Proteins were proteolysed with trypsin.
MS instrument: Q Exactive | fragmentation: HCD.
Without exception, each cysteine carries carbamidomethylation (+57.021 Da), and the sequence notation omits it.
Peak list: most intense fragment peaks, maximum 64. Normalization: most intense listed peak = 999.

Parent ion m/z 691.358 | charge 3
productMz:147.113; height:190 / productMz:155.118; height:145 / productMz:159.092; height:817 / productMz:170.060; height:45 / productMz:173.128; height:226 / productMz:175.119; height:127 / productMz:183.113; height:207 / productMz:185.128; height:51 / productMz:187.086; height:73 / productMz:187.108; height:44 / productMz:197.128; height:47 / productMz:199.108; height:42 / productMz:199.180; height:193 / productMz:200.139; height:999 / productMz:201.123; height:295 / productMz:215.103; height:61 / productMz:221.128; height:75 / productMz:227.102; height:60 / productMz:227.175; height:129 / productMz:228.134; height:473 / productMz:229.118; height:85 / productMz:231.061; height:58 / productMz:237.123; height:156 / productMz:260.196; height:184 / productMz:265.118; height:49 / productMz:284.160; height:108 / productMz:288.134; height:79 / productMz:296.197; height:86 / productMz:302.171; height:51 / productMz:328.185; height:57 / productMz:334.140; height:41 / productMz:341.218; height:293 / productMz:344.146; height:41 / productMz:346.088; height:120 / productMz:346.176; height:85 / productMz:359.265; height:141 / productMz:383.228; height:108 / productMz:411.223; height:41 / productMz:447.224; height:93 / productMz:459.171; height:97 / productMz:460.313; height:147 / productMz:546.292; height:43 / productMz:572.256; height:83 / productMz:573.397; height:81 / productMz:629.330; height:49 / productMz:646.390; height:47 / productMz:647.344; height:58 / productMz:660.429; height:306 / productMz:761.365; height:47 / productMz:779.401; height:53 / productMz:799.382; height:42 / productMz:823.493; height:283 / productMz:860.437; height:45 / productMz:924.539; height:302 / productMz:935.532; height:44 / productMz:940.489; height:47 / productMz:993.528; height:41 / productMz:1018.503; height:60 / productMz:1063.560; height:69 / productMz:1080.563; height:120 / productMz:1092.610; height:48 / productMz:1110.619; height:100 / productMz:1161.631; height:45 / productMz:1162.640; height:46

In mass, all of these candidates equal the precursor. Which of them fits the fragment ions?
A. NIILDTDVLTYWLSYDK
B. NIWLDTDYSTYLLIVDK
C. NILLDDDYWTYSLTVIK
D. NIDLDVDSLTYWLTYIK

C, that is, NILLDDDYWTYSLTVIK. The b and y ion matches total 3 for A, 2 for B, 12 for C and 3 for D.

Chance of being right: 0.99
Assignments: a2 = 200.139, W immonium = 159.092, b2 = 228.134, y6 = 660.429, y8 = 924.539, internal-SL = 201.123, b3 = 341.218, y7 = 823.493, internal-SL-CO = 173.128, internal-SL-H2O = 183.113, internal-IL-CO = 199.180, y1 = 147.113, y2 = 260.196, internal-TY-CO = 237.123, y4 = 460.313, y3 = 359.265, internal-IL = 227.175, internal-DDD = 346.088, internal-SLT-H2O = 284.160, y9 = 1110.619, internal-LDDD = 459.171, internal-LD = 229.118, y5 = 573.397, internal-WT = 288.134, internal-DD = 231.061, internal-SLT = 302.171, internal-TY = 265.118, y9-H2O = 1092.610, b7 = 799.382, internal-LDD = 344.146